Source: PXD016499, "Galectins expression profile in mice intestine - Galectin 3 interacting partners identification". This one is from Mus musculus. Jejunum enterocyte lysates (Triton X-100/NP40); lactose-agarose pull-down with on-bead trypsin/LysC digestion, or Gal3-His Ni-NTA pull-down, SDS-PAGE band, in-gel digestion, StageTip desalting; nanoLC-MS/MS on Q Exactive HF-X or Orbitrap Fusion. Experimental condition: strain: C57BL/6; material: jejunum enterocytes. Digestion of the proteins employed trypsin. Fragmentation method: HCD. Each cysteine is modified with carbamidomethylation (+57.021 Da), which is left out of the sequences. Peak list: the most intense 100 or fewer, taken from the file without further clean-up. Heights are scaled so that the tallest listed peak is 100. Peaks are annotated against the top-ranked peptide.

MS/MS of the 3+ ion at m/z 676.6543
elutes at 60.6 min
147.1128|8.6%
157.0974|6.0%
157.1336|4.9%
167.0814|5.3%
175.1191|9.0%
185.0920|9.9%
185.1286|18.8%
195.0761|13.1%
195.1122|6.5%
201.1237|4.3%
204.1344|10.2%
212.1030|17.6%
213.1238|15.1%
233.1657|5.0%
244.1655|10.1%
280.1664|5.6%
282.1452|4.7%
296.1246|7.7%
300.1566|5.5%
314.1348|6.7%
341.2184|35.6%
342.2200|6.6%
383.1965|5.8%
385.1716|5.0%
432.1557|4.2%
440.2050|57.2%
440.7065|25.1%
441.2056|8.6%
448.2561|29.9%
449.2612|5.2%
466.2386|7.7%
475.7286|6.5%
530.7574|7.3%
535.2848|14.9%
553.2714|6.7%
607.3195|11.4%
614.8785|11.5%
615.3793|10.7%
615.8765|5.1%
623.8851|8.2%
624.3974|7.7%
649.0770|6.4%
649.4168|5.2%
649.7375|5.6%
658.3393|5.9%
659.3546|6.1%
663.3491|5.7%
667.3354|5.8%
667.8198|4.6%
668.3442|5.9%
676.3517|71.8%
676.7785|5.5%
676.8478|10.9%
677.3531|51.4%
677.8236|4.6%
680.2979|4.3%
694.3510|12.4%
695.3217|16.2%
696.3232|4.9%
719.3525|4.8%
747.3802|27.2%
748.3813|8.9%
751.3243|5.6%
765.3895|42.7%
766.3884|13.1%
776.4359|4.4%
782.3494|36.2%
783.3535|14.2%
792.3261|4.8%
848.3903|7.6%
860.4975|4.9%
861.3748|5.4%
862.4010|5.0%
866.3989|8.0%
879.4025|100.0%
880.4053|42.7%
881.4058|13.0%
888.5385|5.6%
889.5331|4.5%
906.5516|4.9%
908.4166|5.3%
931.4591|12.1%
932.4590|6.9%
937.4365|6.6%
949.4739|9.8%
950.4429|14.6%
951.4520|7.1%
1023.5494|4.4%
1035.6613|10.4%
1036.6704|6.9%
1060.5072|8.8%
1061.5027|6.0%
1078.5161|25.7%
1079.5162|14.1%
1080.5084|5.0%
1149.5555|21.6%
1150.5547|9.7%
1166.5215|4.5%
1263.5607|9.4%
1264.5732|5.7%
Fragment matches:
* 147.1128 = y1 +K
* 204.1344 = y2 +G
* 448.2561 = y4 +PF
* 535.2848 = y5 +S
* 695.3217 = y6 +C
* 782.3494 = y7 +S
* 879.4025 = y8 +P
* 440.2050 = y8++
* 950.4429 = y9 +A
* 475.7286 = y9++
* 1166.5215 = y11 +SE
* 1263.5607 = y12 +P
* 908.4166 = y18++
* 213.1238 = b2 +(ac)-VA
* 300.1566 = b3 +S
* 607.3195 = b6 +VAH
* 694.3510 = b7 +S
* 765.3895 = b8 +A
* 383.1965 = b8++
* 949.4739 = b10 +PS
* 1078.5161 = b11 +E
* 1149.5555 = b12 +A
* 195.1122 = b2-H2O
* 282.1452 = b3-H2O
* 747.3802 = b8-H2O
* 931.4591 = b10-H2O
* 466.2386 = b10-H2O++
* 1060.5072 = b11-H2O
* 530.7574 = b11-H2O++
* 185.1286 = a2
* 157.0974 = PS-CO internal
* 167.0814 = PS-H2O internal
* 185.0920 = PS internal
* 296.1246 = PSE-H2O internal
* 314.1348 = PSE internal
* 385.1716 = APSE internal
* 432.1557 = PSCS internal
* 440.7065 = y8++ isotope
* 441.2056 = y8++ 2nd isotope
* 449.2612 = y4 isotope
* 696.3232 = y6 isotope
* 748.3813 = b8-H2O isotope
* 766.3884 = b8 isotope
* 783.3535 = y7 isotope
* 880.4053 = y8 isotope
* 881.4058 = y8 2nd isotope
* 932.4590 = b10-H2O isotope
* 951.4520 = y9 isotope
* 1061.5027 = b11-H2O isotope
* 1079.5162 = b11 isotope
* 1150.5547 = b12 isotope
* 1264.5732 = y12 isotope
Candidate sequences:
1) (ac)-VASVAHSAPSEAPSCSPFGK 80%